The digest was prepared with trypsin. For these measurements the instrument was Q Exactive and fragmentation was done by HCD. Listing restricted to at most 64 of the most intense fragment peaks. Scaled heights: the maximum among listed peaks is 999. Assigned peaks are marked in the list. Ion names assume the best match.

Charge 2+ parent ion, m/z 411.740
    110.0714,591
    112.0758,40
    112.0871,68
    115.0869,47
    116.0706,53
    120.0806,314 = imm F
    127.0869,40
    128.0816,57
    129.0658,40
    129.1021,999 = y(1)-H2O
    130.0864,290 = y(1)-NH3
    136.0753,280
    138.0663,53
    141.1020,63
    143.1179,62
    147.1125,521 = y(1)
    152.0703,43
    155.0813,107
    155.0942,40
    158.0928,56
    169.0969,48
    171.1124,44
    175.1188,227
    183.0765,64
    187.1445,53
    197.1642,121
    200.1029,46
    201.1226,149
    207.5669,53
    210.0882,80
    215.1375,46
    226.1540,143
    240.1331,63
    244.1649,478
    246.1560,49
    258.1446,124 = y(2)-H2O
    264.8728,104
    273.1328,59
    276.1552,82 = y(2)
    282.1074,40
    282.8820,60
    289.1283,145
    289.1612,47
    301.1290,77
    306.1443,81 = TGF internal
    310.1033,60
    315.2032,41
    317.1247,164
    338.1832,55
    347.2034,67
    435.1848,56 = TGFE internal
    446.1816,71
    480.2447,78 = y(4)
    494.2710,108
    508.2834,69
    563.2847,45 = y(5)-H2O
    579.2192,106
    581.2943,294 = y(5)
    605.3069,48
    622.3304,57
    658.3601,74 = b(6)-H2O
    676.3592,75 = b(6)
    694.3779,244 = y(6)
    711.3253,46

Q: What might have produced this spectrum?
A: KLTGFEK
Conf.: confident, 98%
Alternative assignments: n/a

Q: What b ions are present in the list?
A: b6.

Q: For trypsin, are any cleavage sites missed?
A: 1 skipped, after K1.